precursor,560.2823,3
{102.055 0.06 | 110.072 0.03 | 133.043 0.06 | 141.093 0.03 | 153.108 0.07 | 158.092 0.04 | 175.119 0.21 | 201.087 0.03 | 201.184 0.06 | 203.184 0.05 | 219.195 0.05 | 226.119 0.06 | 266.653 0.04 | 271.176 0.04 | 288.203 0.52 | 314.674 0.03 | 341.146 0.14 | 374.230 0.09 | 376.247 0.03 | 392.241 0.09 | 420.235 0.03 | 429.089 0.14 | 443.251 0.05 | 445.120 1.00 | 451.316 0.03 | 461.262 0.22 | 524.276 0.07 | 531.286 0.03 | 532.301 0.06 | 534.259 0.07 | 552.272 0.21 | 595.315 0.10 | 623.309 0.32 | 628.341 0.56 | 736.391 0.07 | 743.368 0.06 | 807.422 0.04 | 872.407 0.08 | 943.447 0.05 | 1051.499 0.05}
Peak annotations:
102.055 imm(E)
133.043 imm(C(cam))
158.092 y1-NH3+
175.119 y1+
201.087 int. AE
226.119 int. PQ
271.176 y2-NH3+
288.203 y2+
314.674 y5++
341.146 int. DPQ
392.241 b1+
524.276 a2+
531.286 y4+
534.259 b2-H2O+
552.272 b2+
595.315 a3+
623.309 b3+
628.341 y5+
736.391 b4+
743.368 y6+
807.422 b5+
872.407 y7+
943.447 y8+
1051.499 b7+
Interpretation: [iTRAQ8plex]-SC[Carbamidomethyl]ALAEDPQDLR
Confidence in the match: 99%
Modifications: an iTRAQ 8-plex tag on the N-terminus and carbamidomethylation on C2
Molecular formula: C62[13C]7H115N20[15N]O25S
Precursor mass error: -2.9 ppm
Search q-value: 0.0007
Residues whose order the peaks leave open: Q9-D10

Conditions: The specimen is from Rattus rattus. Sample conditions: material: INS-1E insulinoma cells; strain: INS-1E. Peptides were generated by digestion with trypsin. Fragmentation was carried out by HCD, with LTQ Orbitrap Velos as the instrument.